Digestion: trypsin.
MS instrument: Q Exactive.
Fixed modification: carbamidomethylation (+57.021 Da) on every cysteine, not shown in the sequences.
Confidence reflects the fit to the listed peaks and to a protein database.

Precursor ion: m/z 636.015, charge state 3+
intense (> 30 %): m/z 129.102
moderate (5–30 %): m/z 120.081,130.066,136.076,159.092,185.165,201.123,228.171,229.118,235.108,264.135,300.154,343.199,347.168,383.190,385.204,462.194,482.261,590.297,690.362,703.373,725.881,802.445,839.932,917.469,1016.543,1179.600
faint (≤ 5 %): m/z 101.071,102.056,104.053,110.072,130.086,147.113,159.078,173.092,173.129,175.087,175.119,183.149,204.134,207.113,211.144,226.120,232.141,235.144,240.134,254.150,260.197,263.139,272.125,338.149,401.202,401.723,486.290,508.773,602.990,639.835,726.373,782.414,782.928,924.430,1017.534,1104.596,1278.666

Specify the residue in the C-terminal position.
Arginine, symbol R.

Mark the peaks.
175.119  y1+
232.141  y2+
347.168  y3+
462.194  y4+
703.373  y6+
802.445  y7+
401.723  y7++
917.469  y8+
1016.543  y9+
508.773  y9++
1179.600  y10+
1278.666  y11+
639.835  y11++
690.362  y12++
725.881  y13++
839.932  y15++
602.990  y16+++
228.171  b2+
343.199  b3+
1104.596  b10+
211.144  b2-NH3+
300.154  int DLA
401.202  int DLAT
136.076  Y immonium

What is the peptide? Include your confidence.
{"VKDLATVYVDVLKDS(fo)GR": 0.90}